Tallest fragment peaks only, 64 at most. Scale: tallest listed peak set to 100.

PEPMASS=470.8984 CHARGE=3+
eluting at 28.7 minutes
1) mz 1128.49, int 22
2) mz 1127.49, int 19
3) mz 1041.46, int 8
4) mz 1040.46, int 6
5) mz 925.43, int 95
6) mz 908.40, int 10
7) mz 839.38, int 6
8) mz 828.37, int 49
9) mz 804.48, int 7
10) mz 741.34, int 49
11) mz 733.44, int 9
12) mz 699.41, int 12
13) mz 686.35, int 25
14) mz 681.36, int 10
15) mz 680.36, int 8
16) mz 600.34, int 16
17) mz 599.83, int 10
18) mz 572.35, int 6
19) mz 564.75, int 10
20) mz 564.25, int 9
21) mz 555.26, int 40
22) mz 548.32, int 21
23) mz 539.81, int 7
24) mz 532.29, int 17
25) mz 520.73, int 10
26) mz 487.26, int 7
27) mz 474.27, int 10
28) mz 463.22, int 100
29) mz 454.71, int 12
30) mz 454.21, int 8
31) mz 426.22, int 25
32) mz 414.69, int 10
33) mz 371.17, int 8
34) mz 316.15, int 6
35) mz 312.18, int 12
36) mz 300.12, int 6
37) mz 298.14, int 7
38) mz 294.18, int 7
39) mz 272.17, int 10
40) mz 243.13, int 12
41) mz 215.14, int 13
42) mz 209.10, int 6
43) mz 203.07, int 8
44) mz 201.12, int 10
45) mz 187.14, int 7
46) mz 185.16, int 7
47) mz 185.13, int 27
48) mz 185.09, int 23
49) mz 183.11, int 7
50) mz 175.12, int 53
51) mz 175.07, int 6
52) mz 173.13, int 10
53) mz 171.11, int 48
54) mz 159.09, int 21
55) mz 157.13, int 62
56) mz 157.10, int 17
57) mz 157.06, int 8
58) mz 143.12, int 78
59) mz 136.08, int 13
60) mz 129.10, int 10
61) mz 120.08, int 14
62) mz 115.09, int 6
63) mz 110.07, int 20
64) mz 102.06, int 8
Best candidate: VAISDPSWENHR
Confidence: confident, 99%
Other possibilities: none
Mods: none
Molecular formula: C61H91N19O20
Mass error: +3.3 ppm
Explained intensity: 75%
Bonds covered: 10 of 11
Fragment matches: 102.06 immonium E; 110.07 immonium H; 143.12 a2; 157.10 int. PS-CO; 157.13 int. AI-CO; 159.09 immonium W; 171.11 b2; 173.13 int. IS-CO; 175.07 int. SD-CO; 175.12 y1; 183.11 int. IS-H2O; 185.09 int. PS; 185.13 int. AI; 201.12 int. IS; 203.07 int. SD; 298.14 int. ISD-H2O; 300.12 int. SDP; 312.18 y2; 316.15 int. ISD; 371.17 y5²⁺; 414.69 y6²⁺; 426.22 y3; 454.21 y7-H2O²⁺; 463.22 y7²⁺; 520.73 y8²⁺; 555.26 y4; 564.25 y9²⁺; 564.75 y9²⁺+i; 741.34 y5; 828.37 y6; 908.40 y7-NH3; 925.43 y7; 1040.46 y8; 1127.49 y9; 1128.49 y9+i

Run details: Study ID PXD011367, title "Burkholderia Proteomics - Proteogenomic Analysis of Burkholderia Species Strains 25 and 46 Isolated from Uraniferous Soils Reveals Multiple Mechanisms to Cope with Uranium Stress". This sample is of Burkholderia sp. H5.7(2011) origin. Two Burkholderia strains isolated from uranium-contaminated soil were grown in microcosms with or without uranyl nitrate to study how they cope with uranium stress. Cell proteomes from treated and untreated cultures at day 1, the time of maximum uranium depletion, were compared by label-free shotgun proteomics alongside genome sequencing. Sample details: strain: SRS-46; genome: SAMN08567954; material: cells; treatment: untreated (no uranium); dose: 0 µM uranium; time: 1 day; medium: 4 M medium with 0.04% yeast extract. Peptides were generated by digestion with trypsin. Measured on Q Exactive.